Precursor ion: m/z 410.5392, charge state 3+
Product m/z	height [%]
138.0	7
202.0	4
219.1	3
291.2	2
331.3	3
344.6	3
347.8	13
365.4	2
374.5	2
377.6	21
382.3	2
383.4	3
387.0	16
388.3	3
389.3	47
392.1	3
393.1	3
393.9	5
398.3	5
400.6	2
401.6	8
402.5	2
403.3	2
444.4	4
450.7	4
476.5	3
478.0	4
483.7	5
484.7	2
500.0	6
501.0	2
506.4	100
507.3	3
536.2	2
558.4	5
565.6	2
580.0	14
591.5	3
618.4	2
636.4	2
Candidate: AM[Oxidation]GMELHISPK
How sure: high
Matched intensity: 64%
Peak labels: y(9)++ = 506.4, b(4)-H2O = 389.3, y(10)+++ = 387.0, y(10)++ = 580.0, y(6)++ = 347.8, y(8)++ = 478.0, y(4) = 444.4, b(2) = 219.1, y(3) = 331.3, b(5) = 536.2, y(5)++ = 291.2

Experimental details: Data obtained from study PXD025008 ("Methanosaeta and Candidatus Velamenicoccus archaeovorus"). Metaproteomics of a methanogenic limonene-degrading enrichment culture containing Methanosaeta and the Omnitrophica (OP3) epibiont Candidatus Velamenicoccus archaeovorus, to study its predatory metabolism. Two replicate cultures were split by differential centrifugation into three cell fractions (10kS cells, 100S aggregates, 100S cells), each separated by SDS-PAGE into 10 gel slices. Experimental condition: run type: fraction series; organism: Methanosaeta and Candidatus Velamenicoccus archaeovorus (enrichment culture); material: cells; medium: methanogenic medium with limonene as carbon source; fraction: gel slice 10. Protein digestion was performed with trypsin. Data were collected with CID fragmentation on LTQ Orbitrap Velos. Fragment masses are of low resolution, good to about 0.5 m/z.